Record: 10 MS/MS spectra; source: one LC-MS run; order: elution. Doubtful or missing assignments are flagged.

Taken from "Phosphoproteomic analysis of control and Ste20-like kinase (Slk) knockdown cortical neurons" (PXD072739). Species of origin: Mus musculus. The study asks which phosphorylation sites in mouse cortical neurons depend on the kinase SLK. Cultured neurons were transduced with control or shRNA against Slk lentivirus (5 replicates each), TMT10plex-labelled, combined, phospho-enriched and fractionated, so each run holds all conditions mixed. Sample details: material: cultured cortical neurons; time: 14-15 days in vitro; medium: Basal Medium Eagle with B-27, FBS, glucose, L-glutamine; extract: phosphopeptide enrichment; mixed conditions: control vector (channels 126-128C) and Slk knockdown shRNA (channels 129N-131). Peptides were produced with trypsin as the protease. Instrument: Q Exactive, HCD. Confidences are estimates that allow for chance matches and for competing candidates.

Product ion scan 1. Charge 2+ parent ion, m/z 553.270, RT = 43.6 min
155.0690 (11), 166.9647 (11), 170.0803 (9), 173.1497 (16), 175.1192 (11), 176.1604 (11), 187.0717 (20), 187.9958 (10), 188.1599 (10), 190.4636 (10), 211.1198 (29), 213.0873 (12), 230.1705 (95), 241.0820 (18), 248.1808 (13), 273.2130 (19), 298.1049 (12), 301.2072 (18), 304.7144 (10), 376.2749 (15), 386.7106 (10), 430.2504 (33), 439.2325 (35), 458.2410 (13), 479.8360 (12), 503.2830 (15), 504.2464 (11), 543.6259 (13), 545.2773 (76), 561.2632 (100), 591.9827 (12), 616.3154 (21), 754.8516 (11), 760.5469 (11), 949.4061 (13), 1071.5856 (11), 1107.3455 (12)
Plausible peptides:
1. (tmt)-AEDEEQR [0.35]
Assigned peaks: 175.1192 y(1), 561.2632 y(4), 301.2072 b(1), 430.2504 b(2), 545.2773 b(3), 273.2130 a(1), 230.1705 cleaved tag

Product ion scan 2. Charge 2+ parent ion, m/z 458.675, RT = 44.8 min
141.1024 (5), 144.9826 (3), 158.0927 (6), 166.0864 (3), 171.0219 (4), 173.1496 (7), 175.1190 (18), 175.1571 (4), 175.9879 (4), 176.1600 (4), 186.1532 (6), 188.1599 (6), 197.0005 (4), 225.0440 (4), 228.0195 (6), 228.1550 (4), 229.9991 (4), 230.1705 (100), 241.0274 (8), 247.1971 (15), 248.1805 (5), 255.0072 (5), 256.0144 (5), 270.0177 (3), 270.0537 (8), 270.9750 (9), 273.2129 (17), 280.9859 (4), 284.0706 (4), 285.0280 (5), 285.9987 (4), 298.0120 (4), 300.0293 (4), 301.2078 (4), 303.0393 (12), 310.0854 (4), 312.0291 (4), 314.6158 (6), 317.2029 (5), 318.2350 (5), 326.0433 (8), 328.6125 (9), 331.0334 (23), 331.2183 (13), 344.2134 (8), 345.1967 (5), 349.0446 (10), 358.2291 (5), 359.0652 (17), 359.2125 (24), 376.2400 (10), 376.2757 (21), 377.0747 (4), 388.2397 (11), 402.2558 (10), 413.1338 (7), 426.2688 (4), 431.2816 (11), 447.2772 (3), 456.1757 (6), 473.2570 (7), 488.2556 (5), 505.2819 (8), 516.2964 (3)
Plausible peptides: not identified

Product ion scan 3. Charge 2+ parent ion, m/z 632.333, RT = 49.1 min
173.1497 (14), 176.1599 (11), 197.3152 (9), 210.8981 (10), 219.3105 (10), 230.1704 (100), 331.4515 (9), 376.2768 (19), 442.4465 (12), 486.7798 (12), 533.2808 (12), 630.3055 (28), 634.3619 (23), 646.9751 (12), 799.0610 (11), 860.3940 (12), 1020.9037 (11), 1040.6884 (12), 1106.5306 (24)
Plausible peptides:
1. (tmt)-GNNDEEK(tmt) [0.35]
Assigned peaks: 376.2768 y(1), 634.3619 y(3), 630.3055 b(4), 230.1704 cleaved tag

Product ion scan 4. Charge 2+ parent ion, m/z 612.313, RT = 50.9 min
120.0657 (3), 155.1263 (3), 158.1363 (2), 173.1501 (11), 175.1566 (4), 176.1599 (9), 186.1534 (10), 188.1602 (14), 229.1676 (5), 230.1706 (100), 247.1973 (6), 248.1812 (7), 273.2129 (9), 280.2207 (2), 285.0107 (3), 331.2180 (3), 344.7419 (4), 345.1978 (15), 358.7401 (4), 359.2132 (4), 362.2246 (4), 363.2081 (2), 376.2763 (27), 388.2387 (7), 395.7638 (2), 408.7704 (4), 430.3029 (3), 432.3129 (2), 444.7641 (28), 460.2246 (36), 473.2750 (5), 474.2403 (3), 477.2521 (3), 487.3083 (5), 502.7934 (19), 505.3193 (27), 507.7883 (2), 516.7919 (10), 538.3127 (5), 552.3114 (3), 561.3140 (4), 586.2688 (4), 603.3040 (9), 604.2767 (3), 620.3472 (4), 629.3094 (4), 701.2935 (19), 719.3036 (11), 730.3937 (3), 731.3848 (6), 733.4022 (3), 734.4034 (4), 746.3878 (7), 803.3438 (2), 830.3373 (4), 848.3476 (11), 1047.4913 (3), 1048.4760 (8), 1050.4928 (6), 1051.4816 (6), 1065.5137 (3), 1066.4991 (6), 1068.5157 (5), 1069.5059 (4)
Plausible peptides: unknown

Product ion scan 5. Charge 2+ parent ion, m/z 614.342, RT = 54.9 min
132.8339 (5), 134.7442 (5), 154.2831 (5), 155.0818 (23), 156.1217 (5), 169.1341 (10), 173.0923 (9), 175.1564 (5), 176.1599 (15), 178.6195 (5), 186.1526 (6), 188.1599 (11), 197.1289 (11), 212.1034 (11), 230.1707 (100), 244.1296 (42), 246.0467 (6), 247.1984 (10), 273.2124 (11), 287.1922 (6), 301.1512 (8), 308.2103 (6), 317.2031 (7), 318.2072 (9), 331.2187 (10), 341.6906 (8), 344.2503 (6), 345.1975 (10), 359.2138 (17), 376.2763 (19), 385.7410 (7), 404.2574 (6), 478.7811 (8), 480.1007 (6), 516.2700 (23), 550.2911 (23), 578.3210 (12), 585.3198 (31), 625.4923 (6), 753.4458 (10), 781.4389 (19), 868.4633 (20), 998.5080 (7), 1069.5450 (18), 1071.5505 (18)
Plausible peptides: unidentified

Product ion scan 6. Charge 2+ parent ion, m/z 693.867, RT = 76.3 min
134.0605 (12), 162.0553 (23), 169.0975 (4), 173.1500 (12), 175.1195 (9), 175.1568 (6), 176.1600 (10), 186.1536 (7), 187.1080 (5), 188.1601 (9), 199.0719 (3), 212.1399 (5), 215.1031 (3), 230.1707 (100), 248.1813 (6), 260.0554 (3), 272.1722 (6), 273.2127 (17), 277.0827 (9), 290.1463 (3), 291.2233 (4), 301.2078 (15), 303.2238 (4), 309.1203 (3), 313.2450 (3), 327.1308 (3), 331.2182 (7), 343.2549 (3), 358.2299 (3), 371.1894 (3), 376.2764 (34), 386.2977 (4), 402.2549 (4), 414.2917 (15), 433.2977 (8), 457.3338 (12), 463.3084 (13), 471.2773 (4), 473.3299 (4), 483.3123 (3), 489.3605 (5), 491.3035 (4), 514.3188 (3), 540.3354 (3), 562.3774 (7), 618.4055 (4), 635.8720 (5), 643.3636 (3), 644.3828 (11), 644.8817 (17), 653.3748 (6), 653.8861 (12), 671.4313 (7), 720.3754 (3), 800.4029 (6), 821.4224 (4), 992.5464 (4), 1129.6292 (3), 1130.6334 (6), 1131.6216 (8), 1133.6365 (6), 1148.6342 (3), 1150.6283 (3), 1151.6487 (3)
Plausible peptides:
1. (tmt)-TAS(ph)AEEIK(tmt) [0.80]
Assigned peaks: 376.2764 y(1), 489.3605 y(2), 618.4055 y(3), 331.2182 b(1), 402.2549 b(2), 471.2773 b(3)-H3PO4, 800.4029 b(6)-H3PO4, 303.2238 a(1), 644.8817 prec-H3PO4²⁺, 230.1707 cleaved tag

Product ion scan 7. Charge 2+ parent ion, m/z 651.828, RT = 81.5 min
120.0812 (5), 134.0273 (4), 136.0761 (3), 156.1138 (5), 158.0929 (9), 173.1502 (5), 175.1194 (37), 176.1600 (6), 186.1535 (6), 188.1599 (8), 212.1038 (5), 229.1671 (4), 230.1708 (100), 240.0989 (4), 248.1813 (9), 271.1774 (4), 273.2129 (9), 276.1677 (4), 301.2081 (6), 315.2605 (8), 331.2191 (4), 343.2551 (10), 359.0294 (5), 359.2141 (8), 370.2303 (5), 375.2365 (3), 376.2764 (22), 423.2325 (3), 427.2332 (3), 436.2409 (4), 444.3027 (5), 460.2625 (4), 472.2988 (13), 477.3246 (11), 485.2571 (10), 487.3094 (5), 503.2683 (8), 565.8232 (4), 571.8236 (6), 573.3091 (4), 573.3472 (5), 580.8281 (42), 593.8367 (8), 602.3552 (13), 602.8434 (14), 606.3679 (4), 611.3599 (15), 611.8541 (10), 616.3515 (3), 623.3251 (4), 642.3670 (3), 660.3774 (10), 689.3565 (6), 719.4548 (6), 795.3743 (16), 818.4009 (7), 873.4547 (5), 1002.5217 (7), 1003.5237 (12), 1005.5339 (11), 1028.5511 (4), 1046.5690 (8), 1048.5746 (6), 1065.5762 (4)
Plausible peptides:
1. (tmt)-LETSTS(ph)SLR [0.35]
2. (tmt)-LETST(ph)SSLR [0.15]
3. (tmt)-LETS(ph)TSSLR [0.05]
Same sequence; the site is what is uncertain.
Assigned peaks (first sequence): 175.1194 y(1), 375.2365 y(3), 343.2551 b(1), 472.2988 b(2), 573.3472 b(3), 660.3774 b(4), 158.0929 y(1)-NH3, 271.1774 y(2)-NH3, 642.3670 b(4)-H2O, 315.2605 a(1), 444.3027 a(2), 602.8434 prec-H3PO4²⁺, 230.1708 cleaved tag

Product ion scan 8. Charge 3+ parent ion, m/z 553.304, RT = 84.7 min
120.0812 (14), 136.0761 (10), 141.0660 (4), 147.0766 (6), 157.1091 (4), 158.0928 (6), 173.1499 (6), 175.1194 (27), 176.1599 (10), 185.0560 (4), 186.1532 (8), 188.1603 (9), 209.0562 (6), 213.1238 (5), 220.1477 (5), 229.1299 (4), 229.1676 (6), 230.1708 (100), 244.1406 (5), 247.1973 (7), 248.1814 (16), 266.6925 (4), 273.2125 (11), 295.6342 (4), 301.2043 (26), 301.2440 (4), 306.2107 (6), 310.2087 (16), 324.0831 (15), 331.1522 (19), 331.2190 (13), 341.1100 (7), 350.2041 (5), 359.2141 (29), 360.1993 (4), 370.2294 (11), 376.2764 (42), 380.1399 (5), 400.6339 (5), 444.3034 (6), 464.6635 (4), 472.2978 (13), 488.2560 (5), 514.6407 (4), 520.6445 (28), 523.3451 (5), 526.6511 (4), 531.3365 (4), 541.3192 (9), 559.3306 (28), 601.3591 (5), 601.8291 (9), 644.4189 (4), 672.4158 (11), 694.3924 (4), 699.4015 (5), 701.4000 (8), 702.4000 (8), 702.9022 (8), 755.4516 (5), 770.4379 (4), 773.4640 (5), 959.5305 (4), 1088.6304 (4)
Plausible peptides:
1. (tmt)-EISLTADS(ph)RK(tmt) [0.95]
Chemical formula: C62[13C]8H123N16[15N]2O25P
Monoisotopic mass: 1656.8853 Da
Assigned peaks: 376.2764 y(1), 266.6925 y(2)²⁺, 359.2141 b(1), 472.2978 b(2), 559.3306 b(3), 672.4158 b(4), 773.4640 b(5), 959.5305 b(7), 301.2043 y(3)-H3PO4²⁺, 1088.6304 y(8)-H3PO4, 601.3591 y(9)-H3PO4²⁺, 541.3192 b(3)-H2O, 755.4516 b(5)-H2O, 331.2190 a(1), 444.3034 a(2), 531.3365 a(3), 644.4189 a(4), 520.6445 prec-H3PO4³⁺, 230.1708 cleaved tag

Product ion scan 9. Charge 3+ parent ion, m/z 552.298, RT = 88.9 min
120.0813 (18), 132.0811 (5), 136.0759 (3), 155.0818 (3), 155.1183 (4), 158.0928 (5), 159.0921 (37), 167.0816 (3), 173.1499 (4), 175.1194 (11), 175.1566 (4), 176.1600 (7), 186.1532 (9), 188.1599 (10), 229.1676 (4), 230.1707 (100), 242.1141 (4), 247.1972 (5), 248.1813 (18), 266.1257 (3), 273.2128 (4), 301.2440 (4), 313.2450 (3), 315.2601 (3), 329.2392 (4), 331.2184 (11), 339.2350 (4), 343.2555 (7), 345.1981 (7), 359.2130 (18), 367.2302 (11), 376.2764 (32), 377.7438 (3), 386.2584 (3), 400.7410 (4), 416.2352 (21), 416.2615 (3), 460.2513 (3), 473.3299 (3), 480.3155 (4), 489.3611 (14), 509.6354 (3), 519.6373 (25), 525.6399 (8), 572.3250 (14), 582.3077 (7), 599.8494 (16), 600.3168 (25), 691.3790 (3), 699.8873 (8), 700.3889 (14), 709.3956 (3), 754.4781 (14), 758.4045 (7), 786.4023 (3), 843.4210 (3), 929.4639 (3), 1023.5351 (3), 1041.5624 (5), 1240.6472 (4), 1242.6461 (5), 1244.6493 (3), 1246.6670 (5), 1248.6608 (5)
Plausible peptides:
1. (tmt)-EGPSWGS(ph)RLK(tmt) [0.85]
Chemical formula: C65[13C]8H118N17[15N]2O22P
Monoisotopic mass: 1653.8646 Da
Assigned peaks: 376.2764 y(1), 489.3611 y(2), 359.2130 b(1), 416.2352 b(2), 600.3168 b(4), 786.4023 b(5), 843.4210 b(6), 386.2584 y(5)-H3PO4²⁺, 599.8494 y(9)-H3PO4²⁺, 582.3077 b(4)-H2O, 331.2184 a(1), 572.3250 a(4), 758.4045 a(5), 519.6373 prec-H3PO4³⁺, 242.1141 GPS internal, 159.0921 imm W, 230.1707 cleaved tag

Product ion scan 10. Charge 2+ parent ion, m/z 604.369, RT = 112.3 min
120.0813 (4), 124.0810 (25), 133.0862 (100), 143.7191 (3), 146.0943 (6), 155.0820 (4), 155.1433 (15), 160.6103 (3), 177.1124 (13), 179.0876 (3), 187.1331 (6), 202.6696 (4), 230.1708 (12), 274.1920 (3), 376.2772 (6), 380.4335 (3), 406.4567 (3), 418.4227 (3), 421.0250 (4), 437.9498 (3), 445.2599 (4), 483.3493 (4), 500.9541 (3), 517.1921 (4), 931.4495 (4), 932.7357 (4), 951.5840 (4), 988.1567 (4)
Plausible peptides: no confident match